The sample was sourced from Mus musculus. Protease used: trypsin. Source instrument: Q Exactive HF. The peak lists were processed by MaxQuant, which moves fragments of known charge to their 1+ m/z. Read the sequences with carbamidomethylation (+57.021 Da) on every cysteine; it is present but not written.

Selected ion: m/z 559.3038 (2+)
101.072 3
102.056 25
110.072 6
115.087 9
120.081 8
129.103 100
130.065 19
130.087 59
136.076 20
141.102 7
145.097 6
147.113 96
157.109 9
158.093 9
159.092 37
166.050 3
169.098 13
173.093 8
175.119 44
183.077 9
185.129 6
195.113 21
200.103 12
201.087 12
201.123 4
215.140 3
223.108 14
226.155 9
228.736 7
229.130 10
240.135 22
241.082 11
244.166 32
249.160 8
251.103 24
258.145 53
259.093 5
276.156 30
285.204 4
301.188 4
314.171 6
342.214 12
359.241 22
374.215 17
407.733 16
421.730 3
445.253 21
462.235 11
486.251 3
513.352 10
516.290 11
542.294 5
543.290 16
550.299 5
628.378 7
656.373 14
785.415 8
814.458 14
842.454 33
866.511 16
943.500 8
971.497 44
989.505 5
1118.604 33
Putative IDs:
#1 RKEELWEK [0.95]
PTMs: none
Elemental formula: C50H80N14O15
Matched intensity: 50%
Bond coverage: 5 of 7
Protein match: Ribosome biogenesis protein NOP53 (Nop53, Q8BK35)
Precursor neutral mass: 1116.593 Da
Order taken from the database: R1-K2
Assigned peaks: 147.113 = y(1); 276.156 = y(2); 462.235 = y(3); 285.204 = b(2); 543.290 = b(4); 656.373 = b(5); 842.454 = b(6); 421.730 = b(6)++; 971.497 = b(7); 486.251 = b(7)++; 129.103 = y(1)-H2O; 130.087 = y(1)-NH3; 258.145 = y(2)-H2O; 628.378 = a(5); 814.458 = a(6); 943.500 = a(7); 550.299 = prec-H2O++; 102.056 = E immonium; 159.092 = W immonium